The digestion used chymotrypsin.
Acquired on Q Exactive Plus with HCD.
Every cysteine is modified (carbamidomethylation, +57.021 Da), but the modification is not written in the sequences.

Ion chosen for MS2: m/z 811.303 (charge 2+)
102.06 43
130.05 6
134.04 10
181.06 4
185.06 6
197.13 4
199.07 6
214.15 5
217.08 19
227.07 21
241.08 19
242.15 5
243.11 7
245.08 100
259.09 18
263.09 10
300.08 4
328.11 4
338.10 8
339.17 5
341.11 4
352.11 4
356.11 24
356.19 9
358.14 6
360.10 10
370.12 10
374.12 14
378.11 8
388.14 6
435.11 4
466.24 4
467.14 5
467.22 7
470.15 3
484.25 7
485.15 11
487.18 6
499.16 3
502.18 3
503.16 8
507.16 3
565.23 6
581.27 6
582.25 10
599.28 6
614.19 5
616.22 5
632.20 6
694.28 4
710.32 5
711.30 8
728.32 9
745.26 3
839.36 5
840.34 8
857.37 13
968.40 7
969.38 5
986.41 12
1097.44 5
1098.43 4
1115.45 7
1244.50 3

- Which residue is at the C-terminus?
  Aspartate [D].

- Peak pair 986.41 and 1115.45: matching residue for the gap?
  The step is 129.04; glutamate (E) has residue mass 129.04 and matches it.

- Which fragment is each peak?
  y(1)	134.04
y(2)	263.09
y(3)	378.11
y(4)	507.16
b(2)	242.15
b(3)	356.19
b(4)	484.25
b(5)	599.28
b(6)	728.32
b(7)	857.37
b(8)	986.41
b(9)	1115.45
y(2)-H2O	245.08
y(3)-H2O	360.10
b(3)-NH3	339.17
b(4)-H2O	466.24
b(4)-NH3	467.22
b(5)-H2O	581.27
b(5)-NH3	582.25
b(7)-H2O	839.36
b(7)-NH3	840.34
b(8)-H2O	968.40
b(8)-NH3	969.38
b(9)-H2O	1097.44
b(9)-NH3	1098.43
a(2)	214.15
int. EE-H2O	241.08
int. NQ	243.11
int. EE	259.09
int. DEE-H2O	356.11
int. NQD	358.14
int. EEE-H2O	370.12
int. DEE	374.12
int. EEE	388.14
int. NQDE	487.18
int. QDEE	502.18
int. DEEE	503.16
imm(E)	102.06

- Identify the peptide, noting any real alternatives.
  QINQDEEEEEDED
Confidence: firm, 99%

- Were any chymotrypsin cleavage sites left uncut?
  No missed sites.

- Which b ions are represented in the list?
  b2, b3, b4, b5, b6, b7, b8 and b9.

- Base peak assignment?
  The m/z 245.08 peak is y(2)-H2O, meaning the last 2 residues (ED), charge 1+ after loss of water.

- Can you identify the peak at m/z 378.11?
  The peak at m/z 378.11 is the ion y(3), which here means the last 3 residues (DED), charge 1+.